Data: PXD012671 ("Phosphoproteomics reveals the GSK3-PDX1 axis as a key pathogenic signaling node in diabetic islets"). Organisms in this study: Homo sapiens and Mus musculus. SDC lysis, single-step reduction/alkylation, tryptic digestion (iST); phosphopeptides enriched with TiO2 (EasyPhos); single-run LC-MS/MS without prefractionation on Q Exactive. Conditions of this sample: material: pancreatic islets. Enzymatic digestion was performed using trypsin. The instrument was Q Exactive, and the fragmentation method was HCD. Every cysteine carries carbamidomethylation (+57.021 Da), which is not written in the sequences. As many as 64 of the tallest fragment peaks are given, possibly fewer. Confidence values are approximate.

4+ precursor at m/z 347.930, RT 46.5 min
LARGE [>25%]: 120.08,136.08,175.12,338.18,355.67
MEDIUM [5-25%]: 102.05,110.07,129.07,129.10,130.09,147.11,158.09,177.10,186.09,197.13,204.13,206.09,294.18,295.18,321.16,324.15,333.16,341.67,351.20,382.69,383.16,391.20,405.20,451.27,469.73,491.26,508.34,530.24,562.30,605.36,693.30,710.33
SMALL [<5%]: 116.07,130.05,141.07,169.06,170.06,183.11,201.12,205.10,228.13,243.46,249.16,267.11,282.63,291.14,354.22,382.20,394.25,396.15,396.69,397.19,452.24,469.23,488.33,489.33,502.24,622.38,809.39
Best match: KWHEEVEIYR
Confidence: very high
Monoisotopic mass: 1387.6884 Da
Intensity explained: 53%
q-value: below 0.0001
Protein match: Apolipoprotein A-I (APOA1, P15497)
Position in protein: 130-139
Organism: Bos taurus
Annotated peaks: 102.05 E immonium, 110.07 H immonium, 136.08 Y immonium, 158.09 b2++, 175.12 y1, 267.11 int(HE), 282.63 b4-NH3++, 291.14 b4++, 321.16 y2-NH3, 324.15 int(WH), 338.18 y2, 355.67 b5++, 396.69 b6-NH3++, 405.20 b6++, 451.27 y3, 452.24 b3, 469.23 y7++, 469.73 b7++, 562.30 y4-H2O, 693.30 b5-NH3, 710.33 b5, 809.39 b6